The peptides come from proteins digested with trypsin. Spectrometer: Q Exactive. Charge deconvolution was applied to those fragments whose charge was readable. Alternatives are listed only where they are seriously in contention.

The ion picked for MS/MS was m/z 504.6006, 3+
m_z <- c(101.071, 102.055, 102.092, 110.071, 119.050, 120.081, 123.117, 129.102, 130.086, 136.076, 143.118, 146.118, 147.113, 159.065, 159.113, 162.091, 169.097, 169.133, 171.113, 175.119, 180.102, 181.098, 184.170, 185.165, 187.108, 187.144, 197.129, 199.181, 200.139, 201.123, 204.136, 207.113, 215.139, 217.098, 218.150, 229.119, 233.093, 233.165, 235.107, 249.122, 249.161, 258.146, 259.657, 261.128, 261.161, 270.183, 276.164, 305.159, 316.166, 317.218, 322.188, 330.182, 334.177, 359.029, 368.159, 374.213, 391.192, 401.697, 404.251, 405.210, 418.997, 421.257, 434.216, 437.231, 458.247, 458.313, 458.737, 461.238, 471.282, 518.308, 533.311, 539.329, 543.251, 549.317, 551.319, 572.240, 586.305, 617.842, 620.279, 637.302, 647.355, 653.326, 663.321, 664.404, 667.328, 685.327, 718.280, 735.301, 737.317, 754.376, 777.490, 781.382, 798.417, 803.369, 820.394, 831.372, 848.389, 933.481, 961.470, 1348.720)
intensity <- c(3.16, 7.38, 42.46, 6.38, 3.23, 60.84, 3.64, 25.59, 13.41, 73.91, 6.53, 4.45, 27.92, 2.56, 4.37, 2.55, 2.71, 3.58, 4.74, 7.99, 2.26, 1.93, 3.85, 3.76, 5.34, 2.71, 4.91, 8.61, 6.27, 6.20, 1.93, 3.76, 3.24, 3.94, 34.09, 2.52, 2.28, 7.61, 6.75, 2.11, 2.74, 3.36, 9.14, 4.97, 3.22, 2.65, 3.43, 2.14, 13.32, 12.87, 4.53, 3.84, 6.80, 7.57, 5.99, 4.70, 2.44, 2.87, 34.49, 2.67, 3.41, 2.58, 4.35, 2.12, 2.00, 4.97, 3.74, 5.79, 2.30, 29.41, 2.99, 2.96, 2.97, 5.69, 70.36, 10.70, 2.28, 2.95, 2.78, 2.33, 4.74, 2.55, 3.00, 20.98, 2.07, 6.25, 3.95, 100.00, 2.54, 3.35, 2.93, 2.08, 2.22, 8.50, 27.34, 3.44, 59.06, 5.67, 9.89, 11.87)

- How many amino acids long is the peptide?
  It has 13 residues.

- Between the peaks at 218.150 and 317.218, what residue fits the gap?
  The observed gap, 99.068, agrees with the residue mass of valine (V), 99.068.

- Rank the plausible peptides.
    YNREGDLLFSVAK (prob. 99%)

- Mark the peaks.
  147.113 y1; 218.150 y2; 317.218 y3; 159.113 y3++; 404.251 y4; 551.319 y5; 276.164 y5++; 664.404 y6; 777.490 y7; 617.842 y11++; 1348.720 y12; 434.216 b3; 620.279 b5; 735.301 b6; 368.159 b6++; 848.389 b7; 961.470 b8; 129.102 y1-H2O; 130.086 y1-NH3; 200.139 y2-H2O; 201.123 y2-NH3; 533.311 y5-H2O; 718.280 b6-NH3; 820.394 a7; 933.481 a8; 143.118 VA-CO internal; 169.097 SV-H2O internal; 171.113 VA internal; 187.108 SV internal; 207.113 FS-CO internal; 217.098 FS-H2O internal; 229.119 DL internal; 233.165 LF-CO internal; 235.107 FS internal; 258.146 SVA internal; 261.161 LF internal; 316.166 FSV-H2O internal; 334.177 FSV internal; 102.055 Imm-E; 120.081 Imm-F; 136.076 Imm-Y

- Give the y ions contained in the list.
  y1, y2, y3, y4, y5, y6, y7, y11 and y12.

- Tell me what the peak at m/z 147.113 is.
  m/z 147.113 is assigned as y1, that is, the last residue (K), charge 1+.